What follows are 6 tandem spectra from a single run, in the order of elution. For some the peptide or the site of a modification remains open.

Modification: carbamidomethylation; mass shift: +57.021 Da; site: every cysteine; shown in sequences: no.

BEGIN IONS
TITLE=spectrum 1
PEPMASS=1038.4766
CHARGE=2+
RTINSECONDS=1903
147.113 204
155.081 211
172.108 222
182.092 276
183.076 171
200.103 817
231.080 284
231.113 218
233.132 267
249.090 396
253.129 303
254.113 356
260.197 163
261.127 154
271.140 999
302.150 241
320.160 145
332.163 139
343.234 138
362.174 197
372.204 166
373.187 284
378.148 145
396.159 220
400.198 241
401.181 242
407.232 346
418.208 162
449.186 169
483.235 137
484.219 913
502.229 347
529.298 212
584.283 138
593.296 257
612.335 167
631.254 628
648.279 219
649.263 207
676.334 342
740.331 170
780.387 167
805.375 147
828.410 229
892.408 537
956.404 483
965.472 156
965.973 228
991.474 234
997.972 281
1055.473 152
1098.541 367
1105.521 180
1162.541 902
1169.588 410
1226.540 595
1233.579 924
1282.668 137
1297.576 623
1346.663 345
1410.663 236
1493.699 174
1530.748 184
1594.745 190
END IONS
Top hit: QAAFTM(+15.99)IAGNVSEM(+31.99)GEMIK
Match probability: 50%
Alternatives: QAAFTM(+15.99)IAGNVSEMGEM(+31.99)IK, probability 40%
Peak labels (best match):
* 147.113 = y1 +K
* 260.197 = y2 +I
* 740.331 = y6
* 956.404 = y8 +SE
* 1055.473 = y9 +V
* 1226.540 = y11 +GN
* 1297.576 = y12 +A
* 1410.663 = y13 +I
* 200.103 = b2 +QA
* 271.140 = b3 +A
* 418.208 = b4 +F
* 1493.699 = y14-CH4SO
* 1594.745 = y15-CH4SO
* 182.092 = b2-H2O
* 183.076 = b2-NH3
* 253.129 = b3-H2O
* 254.113 = b3-NH3
* 400.198 = b4-H2O
* 401.181 = b4-NH3
* 502.229 = b5-NH3
* 648.279 = b6-H2O
* 649.263 = b6-NH3
* 172.108 = a2
* 302.150 = int AFT-H2O
* 320.160 = int AFT
* 332.163 = int M(+15.99)IA
* 362.174 = int TM(+15.99)I
* 378.148 = int FTM(+15.99)-H2O
* 396.159 = int FTM(+15.99)

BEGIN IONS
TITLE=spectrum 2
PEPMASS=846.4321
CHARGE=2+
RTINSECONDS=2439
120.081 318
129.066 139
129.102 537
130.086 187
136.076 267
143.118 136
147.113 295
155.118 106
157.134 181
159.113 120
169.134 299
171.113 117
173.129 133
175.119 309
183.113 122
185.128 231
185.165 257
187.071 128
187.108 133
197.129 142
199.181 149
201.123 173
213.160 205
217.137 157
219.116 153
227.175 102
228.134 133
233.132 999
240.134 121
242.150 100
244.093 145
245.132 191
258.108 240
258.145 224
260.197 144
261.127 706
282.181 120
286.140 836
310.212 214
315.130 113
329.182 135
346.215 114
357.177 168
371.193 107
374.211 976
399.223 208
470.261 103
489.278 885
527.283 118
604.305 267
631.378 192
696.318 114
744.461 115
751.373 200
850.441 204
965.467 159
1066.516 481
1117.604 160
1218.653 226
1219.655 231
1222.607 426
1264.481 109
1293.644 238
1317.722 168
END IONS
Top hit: ADVLAGVTDVFN(+0.98)GKER
Match probability: 98%
Peak labels:
* 175.119 = y1 +R
* 489.278 = y4 +GKE
* 604.305 = y5 +N(+0.98)
* 751.373 = y6 +F
* 850.441 = y7 +V
* 965.467 = y8 +D
* 1066.516 = y9 +T
* 1222.607 = y11 +GV
* 1293.644 = y12 +A
* 187.071 = b2 +AD
* 286.140 = b3 +V
* 399.223 = b4 +L
* 470.261 = b5 +A
* 527.283 = b6 +G
* 258.145 = a3
* 228.134 = int AGV
* 242.150 = int LAG
* 329.182 = int AGVT
* 120.081 = imm. F

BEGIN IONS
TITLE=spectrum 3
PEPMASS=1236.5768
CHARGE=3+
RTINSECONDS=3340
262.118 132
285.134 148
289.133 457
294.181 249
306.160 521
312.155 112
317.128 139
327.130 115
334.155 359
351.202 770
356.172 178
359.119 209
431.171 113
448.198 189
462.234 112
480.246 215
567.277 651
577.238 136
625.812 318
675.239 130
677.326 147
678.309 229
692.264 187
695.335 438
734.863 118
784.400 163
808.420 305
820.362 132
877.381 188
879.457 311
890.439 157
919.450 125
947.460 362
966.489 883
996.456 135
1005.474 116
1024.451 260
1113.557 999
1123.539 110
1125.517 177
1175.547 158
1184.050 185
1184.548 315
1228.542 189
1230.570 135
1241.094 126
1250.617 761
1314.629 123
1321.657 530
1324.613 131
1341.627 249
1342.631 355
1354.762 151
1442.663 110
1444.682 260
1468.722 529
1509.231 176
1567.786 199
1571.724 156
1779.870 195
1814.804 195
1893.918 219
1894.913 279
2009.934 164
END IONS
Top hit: WFNEDKGFGFITQEN(+0.98)GGPDVFAHFSAIQSEGFK
Match probability: 98%
Peak labels:
* 294.181 = y2 +FK
* 351.202 = y3 +G
* 480.246 = y4 +E
* 567.277 = y5 +S
* 695.335 = y6 +Q
* 808.420 = y7 +I
* 879.457 = y8 +A
* 966.489 = y9 +S
* 1113.557 = y10 +F
* 1250.617 = y11 +H
* 625.812 = y11++
* 1321.657 = y12 +A
* 1468.722 = y13 +F
* 734.863 = y13++
* 1567.786 = y14 +V
* 784.400 = y14++
* 1779.870 = y16 +PD
* 890.439 = y16++
* 1893.918 = y18 +GG
* 947.460 = y18++
* 1184.050 = y22++
* 1342.631 = y25++ +GFI
* 1444.682 = y27++ +GF
* 334.155 = b2 +WF
* 448.198 = b3 +N
* 577.238 = b4 +E
* 692.264 = b5 +D
* 820.362 = b6 +K
* 877.381 = b7 +G
* 1024.451 = b8 +F
* 1228.542 = b10 +GF
* 1341.627 = b11 +I
* 1442.663 = b12 +T
* 1814.804 = b15 +QEN(+0.98)
* 462.234 = y4-H2O
* 677.326 = y6-H2O
* 678.309 = y6-NH3
* 996.456 = y19-NH3++
* 431.171 = b3-NH3
* 675.239 = b5-NH3
* 306.160 = a2
* 1230.570 = prec-H2O+++
* 262.118 = int FN
* 285.134 = int HF
* 312.155 = int PDV
* 327.130 = int N(+0.98)GGP
* 356.172 = int FAH
* 359.119 = int NED
* 1184.548 = y22++ M+1
* 1894.913 = y18 M+1

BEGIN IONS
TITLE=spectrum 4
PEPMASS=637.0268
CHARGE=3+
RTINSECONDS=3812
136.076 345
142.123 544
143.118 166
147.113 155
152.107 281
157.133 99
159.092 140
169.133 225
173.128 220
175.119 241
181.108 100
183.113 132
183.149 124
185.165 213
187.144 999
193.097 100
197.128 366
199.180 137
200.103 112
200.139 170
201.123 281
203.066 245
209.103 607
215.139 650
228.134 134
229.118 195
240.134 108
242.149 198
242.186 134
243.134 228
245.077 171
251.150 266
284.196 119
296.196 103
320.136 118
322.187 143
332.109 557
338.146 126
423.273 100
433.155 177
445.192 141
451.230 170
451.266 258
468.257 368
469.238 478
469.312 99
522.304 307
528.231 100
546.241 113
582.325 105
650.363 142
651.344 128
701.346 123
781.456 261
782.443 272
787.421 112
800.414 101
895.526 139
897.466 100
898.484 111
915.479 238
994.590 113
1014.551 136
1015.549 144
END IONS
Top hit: LTSDEIKQVISLIHAQ(+0.98)L
Match probability: 75%
Peak labels:
* 469.238 = y4
* 582.325 = y5 +I
* 782.443 = y7 +SL
* 895.526 = y8 +I
* 994.590 = y9 +V
* 215.139 = b2 +LT
* 546.241 = b5 +SDE
* 787.421 = b7 +IK
* 915.479 = b8 +Q
* 1014.551 = b9 +V
* 243.134 = y2-H2O
* 451.230 = y4-H2O
* 197.128 = b2-H2O
* 528.231 = b5-H2O
* 897.466 = b8-H2O
* 187.144 = a2
* 322.187 = int IHA
* 332.109 = int SDE
* 338.146 = int HAQ(+0.98)
* 433.155 = int TSDE
* 445.192 = int SDEI
* 451.266 = int SLIH
* 469.312 = int IKQV
* 1015.549 = b9 M+1

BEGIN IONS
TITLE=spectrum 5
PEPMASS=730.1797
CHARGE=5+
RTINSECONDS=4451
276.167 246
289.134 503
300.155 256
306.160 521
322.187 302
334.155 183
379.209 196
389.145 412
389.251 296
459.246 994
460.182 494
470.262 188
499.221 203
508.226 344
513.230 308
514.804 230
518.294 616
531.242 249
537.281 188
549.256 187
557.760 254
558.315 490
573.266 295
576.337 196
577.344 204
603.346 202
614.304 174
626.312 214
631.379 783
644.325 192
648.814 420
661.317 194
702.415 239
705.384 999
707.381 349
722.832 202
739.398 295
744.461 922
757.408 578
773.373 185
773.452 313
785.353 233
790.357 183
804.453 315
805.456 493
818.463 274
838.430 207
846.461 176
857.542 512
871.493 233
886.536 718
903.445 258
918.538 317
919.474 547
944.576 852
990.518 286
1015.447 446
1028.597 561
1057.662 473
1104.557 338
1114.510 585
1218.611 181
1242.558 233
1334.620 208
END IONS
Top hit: none found

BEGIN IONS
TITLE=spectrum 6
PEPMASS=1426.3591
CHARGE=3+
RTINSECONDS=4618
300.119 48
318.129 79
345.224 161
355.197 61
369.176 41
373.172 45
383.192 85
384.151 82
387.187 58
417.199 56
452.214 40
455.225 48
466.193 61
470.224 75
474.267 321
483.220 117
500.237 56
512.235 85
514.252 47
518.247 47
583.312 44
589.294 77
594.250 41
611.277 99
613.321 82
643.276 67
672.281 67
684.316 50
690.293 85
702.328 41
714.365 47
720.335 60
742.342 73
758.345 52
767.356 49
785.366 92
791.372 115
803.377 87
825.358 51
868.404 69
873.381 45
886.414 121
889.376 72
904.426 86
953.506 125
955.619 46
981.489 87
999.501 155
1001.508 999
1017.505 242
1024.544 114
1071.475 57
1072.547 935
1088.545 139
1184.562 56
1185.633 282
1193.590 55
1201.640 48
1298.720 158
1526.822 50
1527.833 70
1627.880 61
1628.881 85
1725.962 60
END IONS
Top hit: TTDVTGDITLPEGVEMVMPGDNVQM(+15.99)TVELIAPIAMDEGLR as its M+3 isotope
Match probability: 35%
Alternatives: TTDVTGDITLPEGVEMVM(+15.99)PGDNVQMTVELIAPIAMDEGLR as its M+3 isotope, probability 25%; TTDVTGDITLPEGVEM(+15.99)VMPGDNVQMTVELIAPIAMDEGLR as its M+3 isotope, probability 20%; TTDVTGDITLPEGVEM(+15.99)VMPGDN(+0.98)VQMTVELIAPIAMDEGLR as its M+2 isotope, probability 5%
Peak labels (best match):
* 345.224 = y3 +GLR
* 474.267 = y4 +E
* 589.294 = y5 +D
* 720.335 = y6 +M
* 791.372 = y7 +A
* 1001.508 = y9 +PI
* 1072.547 = y10 +A
* 1185.633 = y11 +I
* 1298.720 = y12 +L
* 1526.822 = y14 +VE
* 1627.880 = y15 +T
* 318.129 = b3 +TTD
* 417.199 = b4 +V
* 518.247 = b5 +T
* 690.293 = b7 +GD
* 803.377 = b8 +I
* 904.426 = b9 +T
* 1017.505 = b10 +L
* 702.328 = y6-H2O
* 387.187 = y7-H2O++
* 300.119 = b3-H2O
* 500.237 = b5-H2O
* 672.281 = b7-H2O
* 785.366 = b8-H2O
* 886.414 = b9-H2O
* 999.501 = b10-H2O
* 373.172 = int DVTG
* 383.192 = int PEGV
* 384.151 = int PGDN
* 483.220 = int PGDNV
* 512.235 = int PEGVE
* 611.277 = int PGDNVQ
* 643.276 = int PEGVEM
* 1527.833 = y14 M+1
* 1628.881 = y15 M+1

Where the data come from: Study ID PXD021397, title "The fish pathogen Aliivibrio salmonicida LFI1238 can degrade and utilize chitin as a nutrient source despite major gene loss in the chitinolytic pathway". In terms of species, the sample is from Aliivibrio salmonicida LFI1238. Cultures in minimal medium with 1% beta-chitin harvested at mid-exponential phase; supernatant, pellet and chitin-bound fractions; BugBuster lysis, TCA precipitation, short SDS-gel cleanup, in-gel trypsin digestion, C18 ZipTip; label-free LC-MS/MS on Q Exactive. Sample conditions: strain: LFI1238; medium: minimal medium with 1% beta-chitin as sole carbon source; time: mid-exponential phase. Enzyme: trypsin. MS instrument: Q Exactive | fragmentation: HCD.